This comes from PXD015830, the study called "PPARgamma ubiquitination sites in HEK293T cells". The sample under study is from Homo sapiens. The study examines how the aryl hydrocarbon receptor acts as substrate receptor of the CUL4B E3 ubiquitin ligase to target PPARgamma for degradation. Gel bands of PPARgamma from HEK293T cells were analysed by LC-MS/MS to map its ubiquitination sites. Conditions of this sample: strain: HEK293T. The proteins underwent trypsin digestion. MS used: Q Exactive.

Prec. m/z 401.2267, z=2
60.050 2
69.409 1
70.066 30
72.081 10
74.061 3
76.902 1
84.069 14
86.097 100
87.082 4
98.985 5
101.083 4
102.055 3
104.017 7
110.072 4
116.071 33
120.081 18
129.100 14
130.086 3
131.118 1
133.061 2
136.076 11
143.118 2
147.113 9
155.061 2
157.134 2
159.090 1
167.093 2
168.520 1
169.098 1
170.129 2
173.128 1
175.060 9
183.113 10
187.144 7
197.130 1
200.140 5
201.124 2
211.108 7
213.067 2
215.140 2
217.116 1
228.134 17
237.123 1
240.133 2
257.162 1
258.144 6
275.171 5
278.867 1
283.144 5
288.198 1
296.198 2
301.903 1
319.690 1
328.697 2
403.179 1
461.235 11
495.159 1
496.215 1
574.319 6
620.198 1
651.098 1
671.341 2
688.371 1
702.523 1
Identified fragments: 86.097: imm. L/I | 130.086: y1-NH3+ | 147.113: y1+ | 200.140: a2+ | 211.108: b2-NH3+ | 228.134: b2+ | 257.162: y2-H2O+ | 258.144: y2-NH3+ | 275.171: y2+ | 461.235: y4+ | 574.319: y5+ | 671.341: y6-NH3+
Peptide call: INLDAQK
ID confidence: fairly confident
Other contenders: none
Modified residues: none; Elemental formula: C34H60N10O12; Precursor mass error: -0.5 ppm; Backbone bonds with an ion: 4 of 6; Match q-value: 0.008; From protein: Centrosomal protein of 290 kDa (CEP290, O15078); Residues: 1107-1113; Species: Homo sapiens; Stretches of unproven order: I1-N2, D4-A5